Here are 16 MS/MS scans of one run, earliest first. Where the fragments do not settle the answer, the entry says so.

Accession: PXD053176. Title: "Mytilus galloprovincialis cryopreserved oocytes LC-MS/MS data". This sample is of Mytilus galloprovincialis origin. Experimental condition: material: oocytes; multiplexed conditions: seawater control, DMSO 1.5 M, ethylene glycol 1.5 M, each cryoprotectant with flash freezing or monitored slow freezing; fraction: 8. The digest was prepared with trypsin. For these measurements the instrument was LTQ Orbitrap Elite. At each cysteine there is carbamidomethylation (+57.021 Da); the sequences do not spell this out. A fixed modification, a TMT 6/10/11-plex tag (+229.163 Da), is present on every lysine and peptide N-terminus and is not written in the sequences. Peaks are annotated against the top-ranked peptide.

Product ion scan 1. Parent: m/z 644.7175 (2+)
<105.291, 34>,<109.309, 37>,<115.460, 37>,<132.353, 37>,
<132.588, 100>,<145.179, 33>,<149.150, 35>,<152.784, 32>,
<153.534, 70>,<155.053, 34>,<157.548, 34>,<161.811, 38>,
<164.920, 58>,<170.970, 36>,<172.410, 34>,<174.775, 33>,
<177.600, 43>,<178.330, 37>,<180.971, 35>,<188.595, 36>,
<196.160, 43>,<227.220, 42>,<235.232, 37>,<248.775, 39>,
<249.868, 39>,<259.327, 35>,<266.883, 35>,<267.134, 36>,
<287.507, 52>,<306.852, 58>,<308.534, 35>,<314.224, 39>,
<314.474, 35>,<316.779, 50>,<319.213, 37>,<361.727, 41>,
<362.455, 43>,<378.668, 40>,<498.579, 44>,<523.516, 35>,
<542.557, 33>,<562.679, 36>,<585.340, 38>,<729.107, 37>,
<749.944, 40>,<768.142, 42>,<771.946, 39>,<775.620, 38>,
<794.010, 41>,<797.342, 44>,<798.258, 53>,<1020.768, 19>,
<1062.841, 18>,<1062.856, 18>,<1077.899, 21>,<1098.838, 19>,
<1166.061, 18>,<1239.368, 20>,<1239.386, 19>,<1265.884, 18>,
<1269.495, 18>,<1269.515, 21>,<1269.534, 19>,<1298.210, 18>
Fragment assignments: none made
Leading candidate: no peptide assigned

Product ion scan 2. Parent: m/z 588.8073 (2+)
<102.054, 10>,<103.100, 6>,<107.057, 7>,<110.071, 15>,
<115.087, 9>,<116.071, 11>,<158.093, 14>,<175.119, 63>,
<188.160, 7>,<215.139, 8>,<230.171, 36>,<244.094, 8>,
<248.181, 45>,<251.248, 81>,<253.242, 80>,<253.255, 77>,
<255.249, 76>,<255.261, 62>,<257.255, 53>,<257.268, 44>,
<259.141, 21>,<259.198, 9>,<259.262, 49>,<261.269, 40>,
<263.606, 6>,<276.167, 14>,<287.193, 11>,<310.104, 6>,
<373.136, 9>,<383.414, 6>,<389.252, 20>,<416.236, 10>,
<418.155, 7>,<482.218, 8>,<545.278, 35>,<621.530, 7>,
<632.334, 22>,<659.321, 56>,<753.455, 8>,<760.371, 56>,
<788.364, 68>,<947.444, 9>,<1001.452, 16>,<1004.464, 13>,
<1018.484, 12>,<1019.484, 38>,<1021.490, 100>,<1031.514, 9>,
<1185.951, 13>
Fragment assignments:
- 102.054: imm(E)
- 158.093: y1-17
- 175.119: y1
- 230.171: whole tag
- 259.141: y2-17
- 259.198: a1
- 276.167: y2
- 287.193: b1
- 373.136: int EEN
- 389.252: y3
- 416.236: b2
- 545.278: b3
- 632.334: y5
- 659.321: b4
- 760.371: a5
- 788.364: b5
Leading candidate: GEENELTR
How sure: probable
Protein match: Uncharacterized protein (MGAL_10B005921, A0A8B6GW18); Organism: Mytilus galloprovincialis

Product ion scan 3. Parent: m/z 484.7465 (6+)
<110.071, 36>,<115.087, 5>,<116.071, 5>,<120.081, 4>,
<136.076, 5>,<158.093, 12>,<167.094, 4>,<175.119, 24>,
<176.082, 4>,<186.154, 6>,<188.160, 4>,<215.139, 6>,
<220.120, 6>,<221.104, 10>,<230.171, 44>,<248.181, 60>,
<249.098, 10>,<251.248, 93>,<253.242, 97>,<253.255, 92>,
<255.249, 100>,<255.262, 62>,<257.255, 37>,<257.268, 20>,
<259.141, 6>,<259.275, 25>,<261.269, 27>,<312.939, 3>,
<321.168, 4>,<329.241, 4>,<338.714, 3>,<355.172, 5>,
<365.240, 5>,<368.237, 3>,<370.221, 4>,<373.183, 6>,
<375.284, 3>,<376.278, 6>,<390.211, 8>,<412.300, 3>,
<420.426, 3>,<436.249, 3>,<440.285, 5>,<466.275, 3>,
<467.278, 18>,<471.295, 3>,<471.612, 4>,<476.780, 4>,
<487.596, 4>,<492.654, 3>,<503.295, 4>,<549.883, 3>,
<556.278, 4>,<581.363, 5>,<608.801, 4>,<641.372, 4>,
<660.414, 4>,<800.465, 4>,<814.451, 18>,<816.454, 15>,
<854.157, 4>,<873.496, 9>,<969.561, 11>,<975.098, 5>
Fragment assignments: none made
Leading candidate: no reliable match

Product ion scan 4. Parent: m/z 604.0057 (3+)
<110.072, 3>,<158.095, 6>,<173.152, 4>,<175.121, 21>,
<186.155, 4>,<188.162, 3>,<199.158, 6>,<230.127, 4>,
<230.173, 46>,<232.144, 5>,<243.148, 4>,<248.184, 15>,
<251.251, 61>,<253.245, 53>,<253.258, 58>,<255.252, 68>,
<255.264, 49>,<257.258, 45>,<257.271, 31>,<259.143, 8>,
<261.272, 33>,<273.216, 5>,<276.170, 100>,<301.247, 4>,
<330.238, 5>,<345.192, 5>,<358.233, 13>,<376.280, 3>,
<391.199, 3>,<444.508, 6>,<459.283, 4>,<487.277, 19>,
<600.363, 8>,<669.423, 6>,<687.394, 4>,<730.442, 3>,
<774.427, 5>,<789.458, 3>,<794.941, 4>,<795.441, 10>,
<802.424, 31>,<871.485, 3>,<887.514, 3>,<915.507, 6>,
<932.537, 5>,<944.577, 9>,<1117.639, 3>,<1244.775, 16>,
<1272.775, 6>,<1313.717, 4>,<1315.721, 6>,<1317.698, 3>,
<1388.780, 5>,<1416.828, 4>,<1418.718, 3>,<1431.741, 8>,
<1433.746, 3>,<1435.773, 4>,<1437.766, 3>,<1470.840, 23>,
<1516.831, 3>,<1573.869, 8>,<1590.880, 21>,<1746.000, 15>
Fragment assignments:
- 158.095: y1-17
- 175.121: y1
- 230.173: whole tag
- 259.143: y2-17
- 276.170: y2
- 330.238: a1
- 358.233: b1
- 391.199: y3
- 459.283: a2
- 487.277: b2
- 600.363: b3
- 687.394: b4
- 774.427: a5
- 802.424: b5
- 887.514: a6
- 915.507: b6
- 1244.775: a7
- 1272.775: b7
- 1388.780: y10-64
- 1470.840: b9-64
- 1516.831: b9-18
Leading candidate: QELSDLKM(ox)DTR
How sure: probable

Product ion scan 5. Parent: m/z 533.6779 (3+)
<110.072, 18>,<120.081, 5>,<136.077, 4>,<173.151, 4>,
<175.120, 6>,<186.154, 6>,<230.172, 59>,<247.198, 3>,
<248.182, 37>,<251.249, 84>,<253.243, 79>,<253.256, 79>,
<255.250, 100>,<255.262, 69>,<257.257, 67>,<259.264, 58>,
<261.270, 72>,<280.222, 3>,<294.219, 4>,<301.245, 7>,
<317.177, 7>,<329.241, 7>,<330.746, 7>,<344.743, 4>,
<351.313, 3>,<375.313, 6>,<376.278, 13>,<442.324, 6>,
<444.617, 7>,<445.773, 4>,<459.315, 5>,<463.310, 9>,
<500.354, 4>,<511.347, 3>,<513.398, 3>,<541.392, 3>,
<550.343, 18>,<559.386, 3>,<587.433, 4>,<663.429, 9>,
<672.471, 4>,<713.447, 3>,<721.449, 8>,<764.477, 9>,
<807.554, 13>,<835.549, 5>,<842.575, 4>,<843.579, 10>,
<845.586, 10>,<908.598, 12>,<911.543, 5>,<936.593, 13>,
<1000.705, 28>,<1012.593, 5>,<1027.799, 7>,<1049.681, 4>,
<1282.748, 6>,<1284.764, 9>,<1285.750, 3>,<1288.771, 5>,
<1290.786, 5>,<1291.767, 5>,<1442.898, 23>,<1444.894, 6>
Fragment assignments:
- 120.081: imm(F)
- 230.172: whole tag
- 294.219: b1^2
- 344.743: b2^2
- 376.278: y1
- 463.310: y2
- 550.343: y3
- 587.433: b1
- 663.429: y4
- 764.477: y5
- 807.554: a3
- 835.549: b3
- 908.598: a4
- 911.543: y6
- 936.593: b4
- 1012.593: y7
- 1049.681: b5
Leading candidate: KTFTLSSK
How sure: probable

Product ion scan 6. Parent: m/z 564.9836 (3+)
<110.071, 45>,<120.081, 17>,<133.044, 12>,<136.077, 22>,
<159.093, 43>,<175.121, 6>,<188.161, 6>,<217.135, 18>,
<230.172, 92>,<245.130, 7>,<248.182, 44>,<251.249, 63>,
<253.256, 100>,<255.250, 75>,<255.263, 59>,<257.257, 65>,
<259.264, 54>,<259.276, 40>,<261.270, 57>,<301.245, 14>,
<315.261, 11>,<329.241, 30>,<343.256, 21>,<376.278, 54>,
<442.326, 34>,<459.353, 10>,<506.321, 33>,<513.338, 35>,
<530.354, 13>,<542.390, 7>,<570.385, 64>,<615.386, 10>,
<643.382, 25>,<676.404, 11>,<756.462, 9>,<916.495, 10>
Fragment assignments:
- 110.071: imm(H)
- 133.044: imm(C(cam))
- 136.077: imm(Y)
- 159.093: imm(W)
- 230.172: whole tag
- 301.245: a1
- 329.241: b1
- 376.278: y1
- 442.326: b2
- 513.338: y2
- 542.390: a3
- 570.385: b3
- 676.404: y3
- 756.462: b4
- 916.495: b5
Leading candidate: VIQWCTYHK
How sure: confident
Protein match: S-phase kinase-associated protein 1 (MGAL_10B091000, A0A8B6F7R2); Organism: Mytilus galloprovincialis

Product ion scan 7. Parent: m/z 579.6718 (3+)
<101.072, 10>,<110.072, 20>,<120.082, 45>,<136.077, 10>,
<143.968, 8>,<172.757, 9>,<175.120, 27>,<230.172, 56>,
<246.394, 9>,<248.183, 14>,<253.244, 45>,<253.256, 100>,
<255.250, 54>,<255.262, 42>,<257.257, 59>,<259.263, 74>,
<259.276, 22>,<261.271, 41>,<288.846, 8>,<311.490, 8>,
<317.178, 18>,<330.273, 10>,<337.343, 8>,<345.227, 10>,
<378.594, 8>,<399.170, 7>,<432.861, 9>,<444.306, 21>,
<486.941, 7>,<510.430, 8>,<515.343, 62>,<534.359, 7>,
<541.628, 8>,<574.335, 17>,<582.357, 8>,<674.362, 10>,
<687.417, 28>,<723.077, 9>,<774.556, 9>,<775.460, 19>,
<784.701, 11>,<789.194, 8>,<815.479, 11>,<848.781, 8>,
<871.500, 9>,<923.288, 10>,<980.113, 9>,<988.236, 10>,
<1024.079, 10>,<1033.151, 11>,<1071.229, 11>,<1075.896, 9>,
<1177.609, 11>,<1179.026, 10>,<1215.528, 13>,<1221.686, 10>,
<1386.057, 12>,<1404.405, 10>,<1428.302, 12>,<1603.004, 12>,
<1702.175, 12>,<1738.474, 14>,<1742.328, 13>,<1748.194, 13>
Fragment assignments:
- 101.072: imm(Q)
- 120.082: imm(F)
- 136.077: imm(Y)
- 175.120: y1
- 230.172: whole tag
- 345.227: y3
- 444.306: b2
- 515.343: b3
- 574.335: y5
- 687.417: y6
- 775.460: b5
- 815.479: y7
Leading candidate: TLAPYFQLTQAVR
How sure: confident
Protein match: 26S proteasome regulatory subunit RPN3 (MGAL_10B088474, A0A8B6GHX0); Organism: Mytilus galloprovincialis

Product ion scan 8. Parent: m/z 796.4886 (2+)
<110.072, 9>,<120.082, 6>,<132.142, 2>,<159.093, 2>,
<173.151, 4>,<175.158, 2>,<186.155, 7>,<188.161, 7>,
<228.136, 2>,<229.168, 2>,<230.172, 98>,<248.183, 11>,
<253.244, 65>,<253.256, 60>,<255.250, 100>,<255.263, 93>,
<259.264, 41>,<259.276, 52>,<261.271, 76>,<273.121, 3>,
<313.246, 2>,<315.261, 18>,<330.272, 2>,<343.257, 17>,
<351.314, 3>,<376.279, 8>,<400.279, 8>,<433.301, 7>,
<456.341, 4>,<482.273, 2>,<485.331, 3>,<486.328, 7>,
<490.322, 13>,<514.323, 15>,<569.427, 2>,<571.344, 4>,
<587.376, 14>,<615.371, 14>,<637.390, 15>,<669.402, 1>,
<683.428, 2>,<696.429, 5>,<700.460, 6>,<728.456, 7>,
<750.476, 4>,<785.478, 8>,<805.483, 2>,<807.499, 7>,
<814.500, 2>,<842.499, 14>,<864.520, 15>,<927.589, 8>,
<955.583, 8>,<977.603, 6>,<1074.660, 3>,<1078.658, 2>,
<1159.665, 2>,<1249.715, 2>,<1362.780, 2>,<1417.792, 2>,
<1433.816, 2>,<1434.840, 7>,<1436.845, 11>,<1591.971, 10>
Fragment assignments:
- 120.082: imm(F)
- 228.136: int LGG
- 230.172: whole tag
- 273.121: int GNT
- 315.261: a1
- 343.257: b1
- 376.279: y1
- 400.279: b2
- 433.301: y2
- 486.328: a3
- 490.322: y3
- 514.323: b3
- 587.376: a4
- 615.371: b4
- 637.390: y4
- 700.460: a5
- 728.456: b5
- 750.476: y5
- 785.478: b6
- 807.499: y6
- 814.500: a7
- 842.499: b7
- 864.520: y7
- 927.589: a8
- 955.583: b8
- 977.603: y8
- 1078.658: y9
- 1249.715: y11
- 1591.971: prec
Leading candidate: LGNTLGGLFGGK
How sure: confident
Protein match: Hypoxia up-regulated protein 1 (MGAL_10B092176A, A0A8B6D4X4); Organism: Mytilus galloprovincialis

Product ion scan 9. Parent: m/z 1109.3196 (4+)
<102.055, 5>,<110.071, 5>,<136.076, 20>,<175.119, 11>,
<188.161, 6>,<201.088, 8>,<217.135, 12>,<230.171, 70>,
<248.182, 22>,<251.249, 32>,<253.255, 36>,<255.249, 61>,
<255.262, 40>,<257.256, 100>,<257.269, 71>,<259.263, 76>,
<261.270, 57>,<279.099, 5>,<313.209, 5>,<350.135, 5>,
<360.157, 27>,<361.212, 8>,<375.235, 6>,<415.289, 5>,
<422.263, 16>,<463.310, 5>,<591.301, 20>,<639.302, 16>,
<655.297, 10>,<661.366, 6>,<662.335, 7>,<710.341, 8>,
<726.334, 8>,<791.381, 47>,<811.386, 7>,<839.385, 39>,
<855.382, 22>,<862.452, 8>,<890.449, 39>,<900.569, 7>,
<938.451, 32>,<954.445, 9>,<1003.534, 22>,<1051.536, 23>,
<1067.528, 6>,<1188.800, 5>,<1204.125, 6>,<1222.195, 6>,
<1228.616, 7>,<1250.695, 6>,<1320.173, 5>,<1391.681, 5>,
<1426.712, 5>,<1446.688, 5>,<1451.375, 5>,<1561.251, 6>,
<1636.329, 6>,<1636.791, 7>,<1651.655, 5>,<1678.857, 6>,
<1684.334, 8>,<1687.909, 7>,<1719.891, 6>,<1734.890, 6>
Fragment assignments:
- 102.055: imm(E)
- 136.076: imm(Y)
- 175.119: y1
- 230.171: whole tag
- 361.212: b1
- 375.235: y3
- 639.302: b3
- 661.366: y6
- 710.341: b4
- 811.386: a5
- 839.385: b5
- 938.451: b6
- 1051.536: b7
Leading candidate: MYDAEVIPFDYQYGKYELGYTYTM(ox)KGQTVTR
How sure: probable
Protein match: Vitellogenin (MGAL_10B083961, A0A8B6F3S5); Organism: Mytilus galloprovincialis

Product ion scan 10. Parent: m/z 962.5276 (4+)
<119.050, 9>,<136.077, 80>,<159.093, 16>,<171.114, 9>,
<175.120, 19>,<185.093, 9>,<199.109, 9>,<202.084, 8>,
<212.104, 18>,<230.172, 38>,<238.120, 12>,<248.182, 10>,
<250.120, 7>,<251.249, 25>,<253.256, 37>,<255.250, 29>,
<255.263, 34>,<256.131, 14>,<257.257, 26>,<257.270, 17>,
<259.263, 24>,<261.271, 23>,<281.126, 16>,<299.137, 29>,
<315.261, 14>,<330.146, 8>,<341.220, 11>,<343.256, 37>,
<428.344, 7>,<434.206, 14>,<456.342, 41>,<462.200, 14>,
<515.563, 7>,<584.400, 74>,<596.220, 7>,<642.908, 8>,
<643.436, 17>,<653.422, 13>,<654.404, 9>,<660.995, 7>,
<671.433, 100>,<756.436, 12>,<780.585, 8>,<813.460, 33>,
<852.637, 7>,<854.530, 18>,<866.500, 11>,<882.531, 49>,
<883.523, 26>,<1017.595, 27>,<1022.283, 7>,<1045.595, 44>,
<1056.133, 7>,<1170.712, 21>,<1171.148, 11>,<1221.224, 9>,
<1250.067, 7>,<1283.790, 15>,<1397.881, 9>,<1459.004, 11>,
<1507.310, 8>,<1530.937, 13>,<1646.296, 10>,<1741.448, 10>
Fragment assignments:
- 136.077: imm(Y)
- 159.093: imm(W)
- 171.114: int GL
- 175.120: y1
- 185.093: int SP
- 199.109: int PT
- 202.084: int SN
- 212.104: int PN
- 230.172: whole tag
- 238.120: int PTG-18
- 256.131: int PTG
- 281.126: int SPN-18
- 299.137: int SPN
- 315.261: a1
- 343.256: b1
- 428.344: a2
- 456.342: b2
- 462.200: int SPNY
- 584.400: b3
- 643.436: a4
- 653.422: b4-18
- 654.404: b4-17
- 671.433: b4
- 756.436: y7
- 813.460: y8
- 854.530: a6
- 882.531: b6
- 1017.595: a7
- 1045.595: b7
- 1170.712: y9
- 1171.148: y19^2
- 1283.790: y10
Leading candidate: LIQSPNYPSNYPTGLECTWLIKGPANSLVR
How sure: probable

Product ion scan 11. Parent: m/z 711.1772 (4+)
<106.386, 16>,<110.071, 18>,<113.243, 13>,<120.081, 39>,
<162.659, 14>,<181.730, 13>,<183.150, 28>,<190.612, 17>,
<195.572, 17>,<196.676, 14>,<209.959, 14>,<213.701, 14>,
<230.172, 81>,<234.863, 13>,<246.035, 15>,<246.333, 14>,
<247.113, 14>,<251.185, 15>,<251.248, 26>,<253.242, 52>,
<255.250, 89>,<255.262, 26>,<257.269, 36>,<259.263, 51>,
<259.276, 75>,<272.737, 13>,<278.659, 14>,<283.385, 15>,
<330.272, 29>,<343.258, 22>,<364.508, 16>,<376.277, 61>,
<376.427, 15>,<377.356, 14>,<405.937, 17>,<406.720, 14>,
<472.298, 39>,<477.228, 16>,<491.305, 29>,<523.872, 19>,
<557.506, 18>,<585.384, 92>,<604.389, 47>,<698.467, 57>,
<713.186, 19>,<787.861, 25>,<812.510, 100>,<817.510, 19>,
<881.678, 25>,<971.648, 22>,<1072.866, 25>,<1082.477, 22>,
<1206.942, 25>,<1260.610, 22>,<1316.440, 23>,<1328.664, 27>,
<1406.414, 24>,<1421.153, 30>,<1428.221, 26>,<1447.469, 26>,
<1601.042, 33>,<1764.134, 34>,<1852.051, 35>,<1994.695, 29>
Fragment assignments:
- 120.081: imm(F)
- 230.172: whole tag
- 343.258: b1
- 376.277: y1
- 472.298: b2
- 491.305: y2
- 585.384: b3
- 604.389: y3
- 698.467: b4
- 812.510: b5
Leading candidate: IELLNPLGDKSPIQNFLDK
How sure: probable
Protein match: Methylmalonyl-CoA epimerase, mitochondrial (MGAL_10B055884, A0A8B6GJD7); Organism: Mytilus galloprovincialis

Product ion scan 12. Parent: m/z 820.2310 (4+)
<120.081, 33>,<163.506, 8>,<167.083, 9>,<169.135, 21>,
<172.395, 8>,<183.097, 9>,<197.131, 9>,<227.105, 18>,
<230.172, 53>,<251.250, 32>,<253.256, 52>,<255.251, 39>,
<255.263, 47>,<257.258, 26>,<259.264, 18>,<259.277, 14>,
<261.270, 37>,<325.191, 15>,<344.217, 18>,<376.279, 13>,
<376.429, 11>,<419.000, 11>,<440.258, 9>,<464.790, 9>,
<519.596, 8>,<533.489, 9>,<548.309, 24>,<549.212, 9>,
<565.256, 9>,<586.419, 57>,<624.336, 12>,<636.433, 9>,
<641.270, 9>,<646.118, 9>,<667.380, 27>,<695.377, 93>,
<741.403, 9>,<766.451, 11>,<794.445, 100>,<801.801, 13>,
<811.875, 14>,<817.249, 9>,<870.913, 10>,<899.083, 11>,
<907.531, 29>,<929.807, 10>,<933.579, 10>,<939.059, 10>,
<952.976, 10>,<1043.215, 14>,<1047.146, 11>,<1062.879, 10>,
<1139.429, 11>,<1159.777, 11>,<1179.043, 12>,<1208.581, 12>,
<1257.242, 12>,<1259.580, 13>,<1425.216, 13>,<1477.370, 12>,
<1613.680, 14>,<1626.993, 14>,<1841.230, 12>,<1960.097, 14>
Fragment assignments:
- 120.081: imm(F)
- 230.172: whole tag
- 325.191: int PVQ
- 344.217: b1
- 376.279: y1
- 548.309: b3
- 586.419: y3
- 636.433: y7^2
- 667.380: a4
- 695.377: b4
- 766.451: a5
- 794.445: b5
- 907.531: b6
Leading candidate: NFGFVIFDSPEPVQSILSQKPIK
How sure: probable
Protein match: Uncharacterized protein (MGAL_10B020945, A0A8B6FME8); Organism: Mytilus galloprovincialis

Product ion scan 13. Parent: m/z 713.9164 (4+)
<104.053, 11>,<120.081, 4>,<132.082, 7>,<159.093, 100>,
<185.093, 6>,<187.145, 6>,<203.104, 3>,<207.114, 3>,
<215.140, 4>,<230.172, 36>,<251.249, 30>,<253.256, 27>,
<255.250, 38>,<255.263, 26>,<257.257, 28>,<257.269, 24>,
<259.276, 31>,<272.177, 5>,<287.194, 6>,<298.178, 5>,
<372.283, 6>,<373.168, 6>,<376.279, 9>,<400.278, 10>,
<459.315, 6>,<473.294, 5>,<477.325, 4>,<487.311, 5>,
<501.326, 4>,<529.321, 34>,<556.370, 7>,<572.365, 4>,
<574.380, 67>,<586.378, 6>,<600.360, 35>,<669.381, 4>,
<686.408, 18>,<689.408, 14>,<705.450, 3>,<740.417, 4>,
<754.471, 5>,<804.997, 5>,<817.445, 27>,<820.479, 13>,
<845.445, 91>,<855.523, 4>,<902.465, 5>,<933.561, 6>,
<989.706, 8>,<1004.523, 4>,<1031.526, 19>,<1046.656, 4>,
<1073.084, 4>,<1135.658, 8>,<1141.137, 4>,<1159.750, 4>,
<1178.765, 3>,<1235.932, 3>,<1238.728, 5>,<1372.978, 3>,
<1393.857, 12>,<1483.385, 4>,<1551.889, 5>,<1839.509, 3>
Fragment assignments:
- 104.053: imm(M)
- 120.081: imm(F)
- 159.093: imm(W)
- 185.093: int TT-18
- 187.145: int LT-28
- 203.104: int TT
- 215.140: int LT
- 230.172: whole tag
- 287.194: b1
- 372.283: a2
- 376.279: y1
- 400.278: b2
- 459.315: y2-18
- 473.294: int KD
- 477.325: y2
- 501.326: a3
- 529.321: b3
- 556.370: y3-18
- 572.365: a4
- 574.380: y3
- 586.378: int IKD
- 600.360: b4
- 689.408: y4
- 705.450: int SFIK
- 817.445: a6
- 845.445: b6
- 1031.526: b7
- 1159.750: y6
- 1393.857: y8
Leading candidate: GIEANMWLTTLSFIKDPTK
How sure: confident
Protein match: Vitellogenin domain-containing protein (MGAL_10B076141, A0A8B6HLJ4); Organism: Mytilus galloprovincialis

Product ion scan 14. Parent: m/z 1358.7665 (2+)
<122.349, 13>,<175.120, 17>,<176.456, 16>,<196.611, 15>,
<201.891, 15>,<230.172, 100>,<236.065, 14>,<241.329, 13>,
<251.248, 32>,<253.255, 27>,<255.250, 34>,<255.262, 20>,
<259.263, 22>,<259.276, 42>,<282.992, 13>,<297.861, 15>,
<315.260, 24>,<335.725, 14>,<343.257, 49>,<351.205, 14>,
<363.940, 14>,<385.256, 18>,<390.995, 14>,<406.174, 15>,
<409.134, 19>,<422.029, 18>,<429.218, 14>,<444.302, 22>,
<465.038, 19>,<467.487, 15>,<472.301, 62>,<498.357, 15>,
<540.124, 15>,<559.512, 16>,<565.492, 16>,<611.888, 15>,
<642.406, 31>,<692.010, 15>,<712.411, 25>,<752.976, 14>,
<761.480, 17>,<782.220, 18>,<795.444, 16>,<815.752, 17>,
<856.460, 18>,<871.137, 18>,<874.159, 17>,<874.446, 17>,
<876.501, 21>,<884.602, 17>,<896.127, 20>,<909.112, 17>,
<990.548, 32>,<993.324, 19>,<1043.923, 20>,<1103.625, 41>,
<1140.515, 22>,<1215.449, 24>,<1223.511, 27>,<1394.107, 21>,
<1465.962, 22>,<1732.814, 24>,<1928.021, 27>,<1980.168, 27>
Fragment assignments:
- 175.120: y1
- 230.172: whole tag
- 315.260: a1
- 343.257: b1
- 385.256: y3
- 406.174: int GFSN
- 444.302: a2
- 472.301: b2
- 642.406: b4
- 712.411: y6
- 876.501: b6
- 990.548: b7
- 1103.625: b8
- 1928.021: y17
Leading candidate: IELGFSNLIFPAVTICNVNPIR
How sure: probable

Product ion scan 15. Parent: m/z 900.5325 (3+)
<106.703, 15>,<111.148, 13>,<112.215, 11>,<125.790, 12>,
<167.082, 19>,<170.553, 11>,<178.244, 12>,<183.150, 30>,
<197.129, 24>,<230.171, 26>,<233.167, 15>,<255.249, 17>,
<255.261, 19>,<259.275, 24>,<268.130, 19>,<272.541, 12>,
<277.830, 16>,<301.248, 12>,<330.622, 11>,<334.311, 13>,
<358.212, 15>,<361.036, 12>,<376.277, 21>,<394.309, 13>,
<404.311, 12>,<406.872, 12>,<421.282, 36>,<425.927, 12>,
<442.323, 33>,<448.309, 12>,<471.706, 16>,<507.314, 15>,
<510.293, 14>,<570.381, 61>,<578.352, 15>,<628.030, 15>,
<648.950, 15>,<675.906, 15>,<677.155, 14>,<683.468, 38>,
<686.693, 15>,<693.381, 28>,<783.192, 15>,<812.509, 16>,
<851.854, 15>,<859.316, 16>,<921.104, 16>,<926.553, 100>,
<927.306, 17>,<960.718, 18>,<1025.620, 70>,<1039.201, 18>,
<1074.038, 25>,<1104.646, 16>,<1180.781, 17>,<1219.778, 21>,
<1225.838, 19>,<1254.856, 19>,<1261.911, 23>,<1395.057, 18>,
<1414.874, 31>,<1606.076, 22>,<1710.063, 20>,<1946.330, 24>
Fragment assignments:
- 230.171: whole tag
- 301.248: a1
- 358.212: int PIF
- 376.277: y1
- 442.323: b2
- 507.314: y2
- 570.381: b3
- 578.352: y3
- 683.468: b4
- 693.381: y4
- 812.509: b5
- 926.553: b6
- 1025.620: b7
Leading candidate: VIQIENVPSTLLPIFIDAMK
How sure: probable

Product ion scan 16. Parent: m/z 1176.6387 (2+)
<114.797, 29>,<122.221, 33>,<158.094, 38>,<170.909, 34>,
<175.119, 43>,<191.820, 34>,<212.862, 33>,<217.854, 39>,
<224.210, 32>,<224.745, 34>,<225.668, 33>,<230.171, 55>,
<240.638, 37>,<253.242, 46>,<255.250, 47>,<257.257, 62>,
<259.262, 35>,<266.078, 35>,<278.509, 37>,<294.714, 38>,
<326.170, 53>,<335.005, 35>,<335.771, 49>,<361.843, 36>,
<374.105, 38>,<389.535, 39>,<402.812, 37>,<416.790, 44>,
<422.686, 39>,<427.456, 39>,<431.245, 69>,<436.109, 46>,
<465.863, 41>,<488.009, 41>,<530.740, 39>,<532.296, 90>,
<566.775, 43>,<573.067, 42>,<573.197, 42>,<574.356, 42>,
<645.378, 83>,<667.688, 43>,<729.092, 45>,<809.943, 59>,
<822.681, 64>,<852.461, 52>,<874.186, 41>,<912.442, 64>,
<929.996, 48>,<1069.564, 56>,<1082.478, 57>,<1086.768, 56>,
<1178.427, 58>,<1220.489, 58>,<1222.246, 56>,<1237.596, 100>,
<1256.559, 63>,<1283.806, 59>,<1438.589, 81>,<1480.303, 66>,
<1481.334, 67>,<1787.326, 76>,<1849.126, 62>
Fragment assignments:
- 158.094: y1-17
- 175.119: y1
- 230.171: whole tag
- 431.245: b2
- 532.296: b3
- 645.378: b4
- 912.442: y7
- 1237.596: y10
Leading candidate: NSTIIFPLPIDLMQSFMR
How sure: probable
Protein match: Band 7 domain-containing protein (MGAL_10B051618, A0A8B6BQ75); Organism: Mytilus galloprovincialis